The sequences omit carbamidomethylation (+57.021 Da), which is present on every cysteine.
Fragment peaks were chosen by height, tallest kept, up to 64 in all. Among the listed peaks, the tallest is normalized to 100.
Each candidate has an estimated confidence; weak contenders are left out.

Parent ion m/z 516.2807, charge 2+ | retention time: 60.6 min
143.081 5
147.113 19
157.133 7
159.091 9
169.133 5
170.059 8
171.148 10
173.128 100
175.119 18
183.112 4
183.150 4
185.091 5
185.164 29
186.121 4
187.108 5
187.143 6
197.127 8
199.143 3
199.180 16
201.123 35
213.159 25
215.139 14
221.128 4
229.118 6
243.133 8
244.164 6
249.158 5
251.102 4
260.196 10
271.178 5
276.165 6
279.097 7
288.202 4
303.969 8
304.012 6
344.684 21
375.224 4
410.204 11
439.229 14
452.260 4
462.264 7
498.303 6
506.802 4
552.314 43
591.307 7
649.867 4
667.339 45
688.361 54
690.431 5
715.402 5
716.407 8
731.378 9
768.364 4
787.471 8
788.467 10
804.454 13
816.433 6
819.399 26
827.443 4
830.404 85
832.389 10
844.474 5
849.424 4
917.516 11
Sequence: LVMPELSSR - 0.99
Modifications: none | Mass error: -1.2 ppm | Bond coverage: 5 of 8 | Protein match: Coiled-coil domain-containing protein 22 (CCDC22, Q1RMI8) | Position in protein: 169-177 | Taxon: Bos taurus | Measured neutral mass: 1030.547 Da | Stretches of unproven order: L1-V2, L6-S8
Peaks accounted for:
175.119 y1
185.164 a2
213.159 b2
344.684 y6++
410.204 y7++
462.264 y4
591.307 y5
688.361 y6
819.399 y7
Further peaks fit a co-eluting peptide: SLYDLYTR [z=2] - b2 201.123, y2 276.165, y3 439.229, y4 552.314, y5 667.339, y6 830.404

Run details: Source species: Bos taurus. Sample conditions: material: testes parenchyma. Digested with trypsin. Spectra from Q Exactive, fragmentation method HCD.